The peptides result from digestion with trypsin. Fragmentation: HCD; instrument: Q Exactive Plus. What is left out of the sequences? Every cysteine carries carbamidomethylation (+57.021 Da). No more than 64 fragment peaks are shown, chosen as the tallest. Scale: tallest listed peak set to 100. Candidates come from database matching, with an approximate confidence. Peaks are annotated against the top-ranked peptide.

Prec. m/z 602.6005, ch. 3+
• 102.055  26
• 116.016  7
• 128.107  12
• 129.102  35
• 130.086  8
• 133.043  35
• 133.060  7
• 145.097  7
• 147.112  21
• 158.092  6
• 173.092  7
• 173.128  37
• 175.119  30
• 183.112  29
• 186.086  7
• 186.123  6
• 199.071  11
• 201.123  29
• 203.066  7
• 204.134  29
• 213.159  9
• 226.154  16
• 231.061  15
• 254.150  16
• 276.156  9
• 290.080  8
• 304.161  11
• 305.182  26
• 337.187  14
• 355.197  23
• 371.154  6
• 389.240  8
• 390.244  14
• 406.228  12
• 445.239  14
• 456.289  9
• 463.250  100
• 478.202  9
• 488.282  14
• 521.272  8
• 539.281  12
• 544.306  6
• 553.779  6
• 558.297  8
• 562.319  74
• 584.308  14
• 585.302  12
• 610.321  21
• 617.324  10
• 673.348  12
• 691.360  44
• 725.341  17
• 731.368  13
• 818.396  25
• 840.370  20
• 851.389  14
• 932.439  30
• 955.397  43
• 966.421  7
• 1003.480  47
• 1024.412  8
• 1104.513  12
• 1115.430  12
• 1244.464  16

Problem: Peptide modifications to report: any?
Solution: No modifications to list.

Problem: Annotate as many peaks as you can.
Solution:
147.11	y_1
204.13	y_2
305.18	y_3
406.23	y_4
463.25	y_5
562.32	y_6
691.36	y_7
851.39	y_8
966.42	y_9
226.15	b_2
355.20	b_3
539.28	b_5
610.32	b_6
725.34	b_7
840.37	b_8
955.40	b_9
478.20	b_9++
1115.43	b_10
1244.46	b_11
129.10	y_1-H2O
130.09	y_1-NH3
186.12	y_2-H2O
445.24	y_5-H2O
544.31	y_6-H2O
673.35	y_7-H2O
337.19	b_3-H2O
521.27	b_5-H2O
203.07	DD-CO internal
231.06	DD internal
290.08	CE internal
371.15	PSAD internal
102.06	imm E
133.04	imm C(cam)

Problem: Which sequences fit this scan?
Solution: KPEPSADDDCEVGTTGK
ID confidence: 99%

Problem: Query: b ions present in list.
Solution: b2, b3, b5, b6, b7, b8, b9, b10 and b11.